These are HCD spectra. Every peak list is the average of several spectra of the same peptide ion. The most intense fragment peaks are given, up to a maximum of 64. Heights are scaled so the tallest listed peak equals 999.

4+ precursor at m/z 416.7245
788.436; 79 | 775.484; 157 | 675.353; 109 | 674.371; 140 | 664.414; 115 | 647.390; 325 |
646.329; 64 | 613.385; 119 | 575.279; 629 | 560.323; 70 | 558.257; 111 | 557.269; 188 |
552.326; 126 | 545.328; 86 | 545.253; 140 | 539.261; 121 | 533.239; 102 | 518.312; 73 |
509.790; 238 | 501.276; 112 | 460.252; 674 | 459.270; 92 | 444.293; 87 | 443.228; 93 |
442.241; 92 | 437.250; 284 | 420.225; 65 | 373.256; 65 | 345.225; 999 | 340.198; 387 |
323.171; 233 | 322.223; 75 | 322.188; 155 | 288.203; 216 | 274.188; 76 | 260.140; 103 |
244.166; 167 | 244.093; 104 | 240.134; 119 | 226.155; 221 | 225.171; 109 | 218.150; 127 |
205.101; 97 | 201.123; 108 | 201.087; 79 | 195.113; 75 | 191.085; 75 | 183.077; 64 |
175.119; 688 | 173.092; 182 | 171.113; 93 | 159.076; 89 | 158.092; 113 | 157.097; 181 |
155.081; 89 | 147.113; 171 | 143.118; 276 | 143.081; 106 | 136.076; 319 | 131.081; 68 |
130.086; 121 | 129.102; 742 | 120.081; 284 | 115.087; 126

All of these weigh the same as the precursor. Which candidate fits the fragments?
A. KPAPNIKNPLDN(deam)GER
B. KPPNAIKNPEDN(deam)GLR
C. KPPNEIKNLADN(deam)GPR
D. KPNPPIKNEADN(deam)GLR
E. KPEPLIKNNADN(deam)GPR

(D)

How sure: 99%
Peak annotations: int(GL-CO) (143.118) | y1-NH3 (158.092) | int(GL) (171.113) | int(EA-CO) (173.092) | y1 (175.119) | int(EA-H2O) (183.077) | int(PP) (195.113) | int(EA) (201.087) | b2 (226.155) | int(NE) (244.093) | y2 (288.203) | b3-H2O (322.188) | b3-NH3 (323.171) | b3 (340.198) | y3 (345.225) | b4-NH3 (420.225) | b4 (437.250) | y4-H2O (442.241) | y4-NH3 (443.228) | y4 (460.252) | b9-NH3++ (501.276) | b9++ (509.790) | y5-H2O (557.269) | y5-NH3 (558.257) | y5 (575.279) | b6 (647.390) | b7 (775.484)